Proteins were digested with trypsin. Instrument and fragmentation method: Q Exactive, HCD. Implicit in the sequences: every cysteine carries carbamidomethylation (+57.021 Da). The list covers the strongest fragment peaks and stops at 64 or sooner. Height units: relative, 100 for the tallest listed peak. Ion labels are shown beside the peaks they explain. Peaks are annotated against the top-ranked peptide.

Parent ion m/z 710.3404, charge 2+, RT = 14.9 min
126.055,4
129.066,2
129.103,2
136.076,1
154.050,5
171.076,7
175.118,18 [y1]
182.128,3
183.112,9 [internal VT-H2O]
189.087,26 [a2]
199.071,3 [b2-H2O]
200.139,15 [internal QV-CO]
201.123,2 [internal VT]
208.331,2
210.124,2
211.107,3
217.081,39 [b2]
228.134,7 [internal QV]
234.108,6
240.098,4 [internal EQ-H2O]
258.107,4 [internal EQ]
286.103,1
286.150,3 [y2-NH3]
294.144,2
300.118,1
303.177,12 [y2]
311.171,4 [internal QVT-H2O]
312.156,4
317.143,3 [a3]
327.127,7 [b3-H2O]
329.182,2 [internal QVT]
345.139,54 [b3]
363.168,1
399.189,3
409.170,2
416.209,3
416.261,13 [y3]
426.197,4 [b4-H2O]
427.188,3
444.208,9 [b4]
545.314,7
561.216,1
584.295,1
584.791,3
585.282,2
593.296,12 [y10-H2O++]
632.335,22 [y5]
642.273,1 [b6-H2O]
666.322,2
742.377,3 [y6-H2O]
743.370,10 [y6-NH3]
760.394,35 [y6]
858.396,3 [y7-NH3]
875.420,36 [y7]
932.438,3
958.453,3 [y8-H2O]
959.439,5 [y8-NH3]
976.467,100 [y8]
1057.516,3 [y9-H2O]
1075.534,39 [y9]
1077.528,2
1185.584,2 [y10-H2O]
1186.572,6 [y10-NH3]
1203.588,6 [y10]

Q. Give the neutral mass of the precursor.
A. Evaluating 2 × (m/z − 1.00728) gives 1418.666 Da.

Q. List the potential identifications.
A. SEQVTDQSEIQR (prob. 99%)

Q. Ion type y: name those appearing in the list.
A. y1, y2, y3, y5, y6, y7, y8, y9 and y10.

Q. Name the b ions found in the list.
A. b2, b3 and b4.

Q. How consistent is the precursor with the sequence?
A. The deviation from the calculated m/z of 710.3392 is +1.8 ppm.